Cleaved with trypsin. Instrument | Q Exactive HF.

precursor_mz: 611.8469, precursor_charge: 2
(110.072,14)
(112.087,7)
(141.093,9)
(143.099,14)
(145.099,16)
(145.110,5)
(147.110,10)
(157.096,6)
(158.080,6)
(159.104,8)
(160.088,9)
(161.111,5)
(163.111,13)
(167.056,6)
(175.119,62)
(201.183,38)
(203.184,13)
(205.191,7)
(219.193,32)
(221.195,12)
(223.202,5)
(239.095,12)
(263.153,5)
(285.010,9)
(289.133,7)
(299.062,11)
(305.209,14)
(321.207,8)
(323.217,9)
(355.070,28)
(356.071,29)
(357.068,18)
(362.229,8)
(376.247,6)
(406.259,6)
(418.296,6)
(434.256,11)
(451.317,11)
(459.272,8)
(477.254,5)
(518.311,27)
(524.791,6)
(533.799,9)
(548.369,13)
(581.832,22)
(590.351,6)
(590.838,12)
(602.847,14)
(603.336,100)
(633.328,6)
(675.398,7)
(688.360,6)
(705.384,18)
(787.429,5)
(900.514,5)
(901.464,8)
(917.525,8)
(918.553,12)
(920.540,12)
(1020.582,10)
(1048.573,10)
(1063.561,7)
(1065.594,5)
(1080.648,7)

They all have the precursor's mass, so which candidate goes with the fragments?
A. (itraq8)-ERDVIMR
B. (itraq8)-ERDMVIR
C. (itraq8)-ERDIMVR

Answer: A
b and y ions matched in the spectrum: 10 for A, 8 for B and 8 for C.

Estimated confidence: 0.95
Fragment matches:
603.336,precursor-NH3++
175.119,y1
518.311,y4
705.384,b3
602.847,precursor-H2O++
434.256,b1
1048.573,b6
1020.582,a6
459.272,b5++
917.525,b5
289.133,y2-NH3
112.087,R-NH3 immonium
406.259,a1
633.328,y5
688.360,b3-NH3
590.351,b2
524.791,b6++
900.514,b5-NH3
787.429,b4-NH3